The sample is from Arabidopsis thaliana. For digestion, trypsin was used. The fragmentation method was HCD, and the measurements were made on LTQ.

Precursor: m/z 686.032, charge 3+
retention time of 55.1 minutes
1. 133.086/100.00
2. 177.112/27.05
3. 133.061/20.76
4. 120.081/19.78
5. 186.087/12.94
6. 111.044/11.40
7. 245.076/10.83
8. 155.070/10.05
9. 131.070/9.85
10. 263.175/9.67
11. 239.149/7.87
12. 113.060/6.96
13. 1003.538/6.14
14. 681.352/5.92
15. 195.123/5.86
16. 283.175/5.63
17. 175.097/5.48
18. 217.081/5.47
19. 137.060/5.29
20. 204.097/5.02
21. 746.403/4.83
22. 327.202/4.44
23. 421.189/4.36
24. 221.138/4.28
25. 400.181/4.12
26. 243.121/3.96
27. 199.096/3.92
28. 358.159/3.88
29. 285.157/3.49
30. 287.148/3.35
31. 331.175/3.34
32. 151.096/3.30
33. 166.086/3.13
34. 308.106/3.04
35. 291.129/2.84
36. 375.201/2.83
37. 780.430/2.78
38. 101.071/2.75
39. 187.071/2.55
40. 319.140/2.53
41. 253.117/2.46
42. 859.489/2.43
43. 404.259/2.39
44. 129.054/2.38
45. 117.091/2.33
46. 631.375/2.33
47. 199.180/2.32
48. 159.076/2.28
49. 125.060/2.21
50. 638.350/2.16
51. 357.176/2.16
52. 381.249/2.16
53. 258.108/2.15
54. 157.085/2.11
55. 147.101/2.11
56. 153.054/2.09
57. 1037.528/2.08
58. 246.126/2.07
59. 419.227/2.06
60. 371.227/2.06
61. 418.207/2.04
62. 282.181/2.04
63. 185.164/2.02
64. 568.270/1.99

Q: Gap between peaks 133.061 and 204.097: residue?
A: The difference is 71.036, which corresponds to alanine (A), residue mass 71.037.

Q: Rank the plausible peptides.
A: ANVDPALVQEVVFGNVLSAN, probability 99%

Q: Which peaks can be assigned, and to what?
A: 101.071 -> immonium Q | 120.081 -> immonium F | 133.061 -> y1 | 186.087 -> b2 | 187.071 -> y2-NH3 | 204.097 -> y2 | 282.181 -> int PAL | 285.157 -> b3 | 291.129 -> y3 | 319.140 -> int FGN | 327.202 -> int NVL | 357.176 -> int VQE | 371.227 -> int VLSA | 381.249 -> int PALV | 400.181 -> b4 | 418.207 -> int VFGN | 568.270 -> b6 | 638.350 -> int PALVQE | 681.352 -> b7 | 780.430 -> b8 | 1037.528 -> b10